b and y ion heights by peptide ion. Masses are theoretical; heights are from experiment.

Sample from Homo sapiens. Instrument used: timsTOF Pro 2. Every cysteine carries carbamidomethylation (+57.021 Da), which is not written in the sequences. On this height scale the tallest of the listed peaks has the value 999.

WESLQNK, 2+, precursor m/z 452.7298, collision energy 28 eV
261.156	413	y(2)
316.129	388	b(2)
389.214	512	y(3)
403.161	83	b(3)
502.298	528	y(4)
516.245	339	b(4)
589.330	999	y(5)
718.373	974	y(6)

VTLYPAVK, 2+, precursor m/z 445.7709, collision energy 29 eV
246.181	298	y(2)
314.207	197	b(3)
317.218	377	y(3)
414.271	999	y(4)
577.334	600	y(5)
690.419	202	y(6)
791.466	112	y(7)

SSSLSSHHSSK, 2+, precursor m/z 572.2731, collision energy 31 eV
262.103	924	b(3)
321.177	999	y(3)
682.327	507	y(6)
769.359	343	y(7)
823.369	790	b(8)
882.443	686	y(8)
969.475	164	y(9)

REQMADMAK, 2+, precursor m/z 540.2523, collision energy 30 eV
349.190	685	y(3)
414.210	595	b(3)
464.217	573	y(4)
616.287	550	b(5)
731.314	999	b(6)
862.355	112	b(7)
933.392	528	b(8)

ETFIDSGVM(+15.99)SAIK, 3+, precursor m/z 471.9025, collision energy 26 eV
231.098	659	b(2)
283.154	773	y(5) 2+
331.234	434	y(3)
378.166	942	b(3)
518.771	754	y(10) 2+
565.301	999	y(5)
642.829	848	y(12) 2+
849.399	679	b(8)
923.450	679	y(9)

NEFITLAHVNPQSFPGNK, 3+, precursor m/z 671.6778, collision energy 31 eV
244.093	893	b(2)
261.156	96	y(2)
318.177	106	y(3)
391.161	528	b(3)
415.230	269	y(4)
437.725	480	y(8) 2+
463.740	259	b(8) 2+
504.245	413	b(4)
544.280	288	y(10) 2+
562.298	500	y(5)
612.810	96	y(11) 2+
618.822	403	b(11) 2+
648.328	298	y(12) 2+
649.330	355	y(6)
682.852	528	b(12) 2+
704.870	500	y(13) 2+
718.377	250	b(6)
755.394	999	y(14) 2+
811.936	577	y(15) 2+
848.428	211	b(15) 2+
874.442	240	y(8)
876.939	461	b(16) 2+
885.470	692	y(16) 2+

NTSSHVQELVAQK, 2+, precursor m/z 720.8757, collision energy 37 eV
275.171	999	y(2)
346.208	464	y(3)
445.277	518	y(4)
527.221	963	b(5)
558.361	660	y(5)
626.289	785	b(6)
687.404	642	y(6)
754.348	410	b(7)
883.390	268	b(8)
914.531	357	y(8)
996.474	232	b(9)
1051.589	178	y(9)
1095.543	553	b(10)

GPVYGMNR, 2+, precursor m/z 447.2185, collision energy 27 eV
254.150	124	b(3)
289.162	232	y(2)
417.213	236	b(4)
420.202	399	y(3)
477.224	608	y(4)
640.287	999	y(5)
739.356	503	y(6)

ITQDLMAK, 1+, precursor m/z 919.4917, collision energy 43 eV
349.190	890	y(3)
458.225	780	b(4)
462.274	999	y(4)
571.309	329	b(5)
577.301	356	y(5)
702.349	493	b(6)
773.386	985	b(7)

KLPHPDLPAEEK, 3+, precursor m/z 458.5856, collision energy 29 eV
242.186	171	b(2)
276.155	311	y(2)
344.692	175	b(6) 2+
401.235	156	b(7) 2+
405.198	357	y(3)
449.729	186	y(8) 2+
449.761	156	b(8) 2+
476.235	270	y(4)
476.298	133	b(4)
518.259	429	y(9) 2+
566.785	369	y(10) 2+
573.288	999	y(5)
573.351	99	b(5)
623.327	110	y(11) 2+
686.372	175	y(6)
688.378	266	b(6)
801.399	167	y(7)
801.462	194	b(7)
898.452	232	y(8)
969.552	224	b(9)

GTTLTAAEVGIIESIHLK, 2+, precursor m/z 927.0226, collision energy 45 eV
260.124	745	b(3)
373.208	910	b(4)
397.256	745	y(3)
474.256	626	b(5)
510.340	179	y(4)
545.293	418	b(6)
597.372	432	y(5)
616.330	999	b(7)
726.414	388	y(6)
745.373	418	b(8)
839.499	403	y(7)
844.441	179	b(9)
901.463	373	b(10)
952.583	179	y(8)
1009.604	537	y(9)
1014.547	328	b(11)
1108.672	164	y(10)
1237.715	567	y(11)